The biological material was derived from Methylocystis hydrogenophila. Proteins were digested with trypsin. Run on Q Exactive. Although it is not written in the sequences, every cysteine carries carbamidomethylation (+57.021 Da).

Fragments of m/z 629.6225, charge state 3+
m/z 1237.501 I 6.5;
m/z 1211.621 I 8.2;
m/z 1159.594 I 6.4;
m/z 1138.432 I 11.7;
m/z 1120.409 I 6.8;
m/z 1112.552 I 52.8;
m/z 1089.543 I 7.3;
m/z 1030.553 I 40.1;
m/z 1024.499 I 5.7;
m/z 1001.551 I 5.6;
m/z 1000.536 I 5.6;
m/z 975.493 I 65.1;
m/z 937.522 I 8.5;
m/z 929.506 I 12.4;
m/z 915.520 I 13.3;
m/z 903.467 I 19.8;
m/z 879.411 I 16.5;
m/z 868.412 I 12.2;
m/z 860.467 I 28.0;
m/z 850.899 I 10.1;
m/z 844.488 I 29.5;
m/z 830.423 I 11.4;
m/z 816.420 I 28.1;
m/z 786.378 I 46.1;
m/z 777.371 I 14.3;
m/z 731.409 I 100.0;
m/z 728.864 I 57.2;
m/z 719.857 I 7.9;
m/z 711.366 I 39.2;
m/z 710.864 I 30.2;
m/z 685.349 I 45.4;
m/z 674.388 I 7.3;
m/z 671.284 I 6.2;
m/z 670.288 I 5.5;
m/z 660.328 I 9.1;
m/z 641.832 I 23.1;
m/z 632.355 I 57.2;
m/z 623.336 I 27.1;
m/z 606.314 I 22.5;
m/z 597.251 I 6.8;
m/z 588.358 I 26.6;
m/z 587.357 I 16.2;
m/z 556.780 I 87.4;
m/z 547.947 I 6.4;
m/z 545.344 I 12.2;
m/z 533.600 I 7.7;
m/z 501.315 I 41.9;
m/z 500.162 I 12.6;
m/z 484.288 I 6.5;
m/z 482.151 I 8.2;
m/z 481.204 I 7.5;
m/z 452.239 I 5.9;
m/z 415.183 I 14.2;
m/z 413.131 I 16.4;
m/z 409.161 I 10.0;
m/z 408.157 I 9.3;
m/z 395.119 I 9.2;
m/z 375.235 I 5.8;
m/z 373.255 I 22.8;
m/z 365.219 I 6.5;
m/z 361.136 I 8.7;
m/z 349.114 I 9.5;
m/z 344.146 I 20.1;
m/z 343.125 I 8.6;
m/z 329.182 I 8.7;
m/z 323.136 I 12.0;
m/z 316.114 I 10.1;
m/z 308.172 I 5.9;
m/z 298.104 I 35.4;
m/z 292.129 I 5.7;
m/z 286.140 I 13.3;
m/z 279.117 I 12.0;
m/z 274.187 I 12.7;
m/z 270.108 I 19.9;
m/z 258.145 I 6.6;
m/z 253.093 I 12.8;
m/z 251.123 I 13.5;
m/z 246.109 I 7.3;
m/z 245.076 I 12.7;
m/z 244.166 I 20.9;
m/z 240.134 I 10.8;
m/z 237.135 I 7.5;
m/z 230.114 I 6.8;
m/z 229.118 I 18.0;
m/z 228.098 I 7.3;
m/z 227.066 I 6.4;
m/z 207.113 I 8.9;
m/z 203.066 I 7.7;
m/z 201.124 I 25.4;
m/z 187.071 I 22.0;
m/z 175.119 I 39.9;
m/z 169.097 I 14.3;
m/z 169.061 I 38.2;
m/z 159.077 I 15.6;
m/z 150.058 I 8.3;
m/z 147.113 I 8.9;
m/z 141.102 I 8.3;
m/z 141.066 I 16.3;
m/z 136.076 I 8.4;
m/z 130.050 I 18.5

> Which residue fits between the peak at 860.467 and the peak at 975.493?
The spacing comes out at 115.026. That corresponds to aspartate (D), residue mass 115.027.

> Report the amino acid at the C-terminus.
R (arginine).

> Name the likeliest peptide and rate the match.
EGEDSSAVHDEVMQVVR - 99%

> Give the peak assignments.
y1 at 175.12, y2 at 274.19, y3 at 373.26, y4 at 501.32, y5 at 632.36, y7 at 860.47, y8 at 975.49, y9 at 1112.55, y9^2 at 556.78, y10 at 1211.62, y10^2 at 606.31, y11^2 at 641.83, y12^2 at 685.35, y13^2 at 728.86, y14^2 at 786.38, y15^2 at 850.90, y16^2 at 879.41, b2 at 187.07, b3 at 316.11, y4-NH3 at 484.29, y13-H2O^2 at 719.86, y14-H2O^2 at 777.37, b2-H2O at 169.06, b3-H2O at 298.10, b4-H2O at 413.13, b5-H2O at 500.16, b11-H2O at 1138.43, b12-H2O at 1237.50, a2 at 159.08, EV-CO internal at 201.12, DS internal at 203.07, ED-H2O internal at 227.07, SSA-H2O internal at 228.10, EV internal at 229.12, VH internal at 237.14, SAV-H2O internal at 240.13, ED internal at 245.08, SSA internal at 246.11, HD internal at 253.09, SAV internal at 258.15, AVH internal at 308.17, DEV internal at 344.15, DSSA internal at 361.14, VHDE internal at 481.20

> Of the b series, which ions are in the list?
b2 and b3.

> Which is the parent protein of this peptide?
Chaperone protein ClpB (clpB, A0A9W6GSE5, Methylocystis echinoides), residues 731 to 747.

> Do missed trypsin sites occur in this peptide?
No site was missed.

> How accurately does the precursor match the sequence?
The m/z calculates to 629.6231, so the error is -1.0 ppm.